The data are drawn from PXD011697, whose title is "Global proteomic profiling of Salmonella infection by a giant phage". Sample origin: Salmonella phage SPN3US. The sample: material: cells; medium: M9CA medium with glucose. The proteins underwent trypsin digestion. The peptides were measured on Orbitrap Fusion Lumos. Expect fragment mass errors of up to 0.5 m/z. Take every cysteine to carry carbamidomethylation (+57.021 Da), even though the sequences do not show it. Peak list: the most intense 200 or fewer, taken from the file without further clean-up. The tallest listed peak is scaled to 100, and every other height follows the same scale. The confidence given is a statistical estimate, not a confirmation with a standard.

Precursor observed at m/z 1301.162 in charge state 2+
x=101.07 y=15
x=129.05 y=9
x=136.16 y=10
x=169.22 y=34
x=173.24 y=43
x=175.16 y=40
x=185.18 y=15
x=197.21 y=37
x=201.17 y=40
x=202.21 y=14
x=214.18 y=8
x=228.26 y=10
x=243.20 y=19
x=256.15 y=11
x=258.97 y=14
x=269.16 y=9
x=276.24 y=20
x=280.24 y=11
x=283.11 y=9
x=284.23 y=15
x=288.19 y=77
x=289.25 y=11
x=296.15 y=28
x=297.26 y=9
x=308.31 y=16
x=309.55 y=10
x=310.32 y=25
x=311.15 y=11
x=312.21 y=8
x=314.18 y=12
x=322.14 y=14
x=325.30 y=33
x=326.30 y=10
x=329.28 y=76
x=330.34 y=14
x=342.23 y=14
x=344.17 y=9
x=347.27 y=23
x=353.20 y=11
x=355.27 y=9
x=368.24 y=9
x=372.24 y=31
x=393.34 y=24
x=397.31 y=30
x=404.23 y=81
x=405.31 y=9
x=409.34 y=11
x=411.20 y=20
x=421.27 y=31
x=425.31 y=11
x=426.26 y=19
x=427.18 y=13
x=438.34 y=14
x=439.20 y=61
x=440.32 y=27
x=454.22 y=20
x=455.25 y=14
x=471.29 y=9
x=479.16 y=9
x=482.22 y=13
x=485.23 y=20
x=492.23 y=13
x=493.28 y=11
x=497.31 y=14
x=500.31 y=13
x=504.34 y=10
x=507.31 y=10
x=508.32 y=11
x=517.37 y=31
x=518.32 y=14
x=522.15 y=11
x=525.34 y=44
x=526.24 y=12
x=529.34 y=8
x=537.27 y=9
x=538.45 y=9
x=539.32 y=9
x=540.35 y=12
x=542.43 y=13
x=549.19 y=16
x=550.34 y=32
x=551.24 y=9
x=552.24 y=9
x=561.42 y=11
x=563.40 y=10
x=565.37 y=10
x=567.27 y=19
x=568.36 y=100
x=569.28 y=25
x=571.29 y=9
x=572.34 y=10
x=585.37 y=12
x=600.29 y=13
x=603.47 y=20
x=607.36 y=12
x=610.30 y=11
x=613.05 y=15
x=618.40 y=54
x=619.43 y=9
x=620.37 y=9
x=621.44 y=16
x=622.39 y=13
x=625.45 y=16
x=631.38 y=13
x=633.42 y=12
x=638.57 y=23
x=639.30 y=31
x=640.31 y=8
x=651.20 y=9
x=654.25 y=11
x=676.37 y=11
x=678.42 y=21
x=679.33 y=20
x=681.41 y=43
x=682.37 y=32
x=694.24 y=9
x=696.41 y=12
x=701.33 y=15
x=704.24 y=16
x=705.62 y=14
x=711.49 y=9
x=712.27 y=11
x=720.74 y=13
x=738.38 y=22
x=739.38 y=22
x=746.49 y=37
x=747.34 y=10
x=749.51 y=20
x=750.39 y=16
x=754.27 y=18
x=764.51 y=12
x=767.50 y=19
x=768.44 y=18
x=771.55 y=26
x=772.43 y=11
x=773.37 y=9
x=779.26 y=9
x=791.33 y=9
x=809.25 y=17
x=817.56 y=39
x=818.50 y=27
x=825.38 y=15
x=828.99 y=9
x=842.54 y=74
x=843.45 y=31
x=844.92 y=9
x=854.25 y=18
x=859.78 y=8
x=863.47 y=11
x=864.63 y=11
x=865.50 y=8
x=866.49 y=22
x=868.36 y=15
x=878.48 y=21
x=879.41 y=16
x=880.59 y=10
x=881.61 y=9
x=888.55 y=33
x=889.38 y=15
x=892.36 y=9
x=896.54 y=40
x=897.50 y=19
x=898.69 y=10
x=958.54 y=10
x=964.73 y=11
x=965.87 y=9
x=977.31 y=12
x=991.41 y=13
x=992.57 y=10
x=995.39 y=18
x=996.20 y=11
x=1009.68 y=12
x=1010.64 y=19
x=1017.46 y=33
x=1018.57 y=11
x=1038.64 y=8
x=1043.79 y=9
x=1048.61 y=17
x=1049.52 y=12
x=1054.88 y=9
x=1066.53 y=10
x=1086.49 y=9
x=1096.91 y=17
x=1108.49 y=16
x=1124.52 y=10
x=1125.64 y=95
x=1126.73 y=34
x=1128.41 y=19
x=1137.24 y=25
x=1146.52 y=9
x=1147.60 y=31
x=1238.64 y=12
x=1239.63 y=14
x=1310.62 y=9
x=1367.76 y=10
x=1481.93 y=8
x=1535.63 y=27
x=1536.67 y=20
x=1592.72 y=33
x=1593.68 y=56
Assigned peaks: y1 +R 175.16; y2 +T 276.24; y3 +A 347.27; y4 +G 404.23; y5 +L 517.37; y6 +T 618.40; y7 +Q 746.49; y8 +A 817.56; y9 +A 888.55; y10 +E 1017.46; y11 +E 1146.52; y15 1592.72; b2 +TV 201.17; b3 +Q 329.28; b4 +P 426.26; b5 +V 525.34; b7 +LE 767.50; b8 +E 896.54; b9 +L 1009.68; b10 +G 1066.53; y5-NH3 500.31; b4-NH3 409.34; b5-H2O 507.31; b5-NH3 508.32; b6-NH3 621.44; b7-H2O 749.51; b8-H2O 878.48; b10-H2O 1048.61; a2 173.24; a5 497.31; a10 1038.64; imm Y 136.16; y4 isotope 405.31; y5 isotope 518.32; b5 isotope 526.24; y6 isotope 619.43; y7 isotope 747.34; y8 isotope 818.50; y9 isotope 889.38; b8 isotope 897.50; y10 isotope 1018.57
Sequence: TVQPVLEELGPEYEEAAQTLGATR (prob. 99%)
PTMs: none
Formula: C113H181N29O41
Calculated mass: 2600.2970 Da
Intensity explained: 27%
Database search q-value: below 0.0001
Order not fixed by the main ion series: T1-V2, L6-E7, P11-Y13